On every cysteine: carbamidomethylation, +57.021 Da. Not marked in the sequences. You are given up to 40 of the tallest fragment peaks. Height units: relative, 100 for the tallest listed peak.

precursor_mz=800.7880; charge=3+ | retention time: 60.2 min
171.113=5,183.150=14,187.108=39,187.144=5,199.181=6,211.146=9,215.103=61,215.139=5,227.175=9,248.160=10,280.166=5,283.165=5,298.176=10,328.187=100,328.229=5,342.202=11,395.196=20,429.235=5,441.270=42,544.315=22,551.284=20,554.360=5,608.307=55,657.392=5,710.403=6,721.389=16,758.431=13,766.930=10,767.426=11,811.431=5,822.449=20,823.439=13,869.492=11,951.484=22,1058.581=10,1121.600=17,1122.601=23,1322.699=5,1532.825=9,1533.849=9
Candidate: DVLLLDVTPLSLGIETLGGVM(+15.99)TK, 0.99
Mods: oxidation on M21
Theoretical neutral mass: 2399.3233 Da
Mass error: +7.8 ppm
Intensity explained: 82%
Bonds covered: 13 of 22
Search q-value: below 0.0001
Residues the ladder does not order: D1-V2, D6-T8, P9-L12, G13-I14, G19-V20, T22-K23
Fragment ions: {"y2 +TK": 248.160, "y3 +M(+15.99)": 395.196, "y5 +GV": 551.284, "y6 +G": 608.307, "y7 +L": 721.389, "y8 +T": 822.449, "y9 +E": 951.484, "y11 +GI": 1121.600, "b2 +DV": 215.103, "b3 +L": 328.187, "b4 +L": 441.270, "b5 +L": 554.360, "b8 +DVT": 869.492, "y7-CH4SO": 657.392, "a2": 187.108, "internal LG": 171.113, "internal PL-CO": 183.150, "internal TL-CO": 187.144, "internal LL-CO": 199.181, "internal PL": 211.146, "internal TL": 215.139, "internal LL": 227.175, "internal VTP-H2O": 280.166, "internal VTP": 298.176, "internal LLD": 342.202, "internal LDVT": 429.235, "y11 isotope": 1122.601}

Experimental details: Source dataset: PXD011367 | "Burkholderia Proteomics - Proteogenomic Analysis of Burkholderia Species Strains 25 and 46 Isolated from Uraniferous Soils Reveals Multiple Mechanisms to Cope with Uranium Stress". The biological source of the sample is Burkholderia sp. H5.7(2011). Sample details: strain: SRS-46; genome: SAMN08567954; material: cells; treatment: untreated (no uranium); dose: 0 µM uranium; time: 1 day; medium: 4 M medium with 0.04% yeast extract. Protein cleavage by trypsin. Mass spectrometer used: Q Exactive.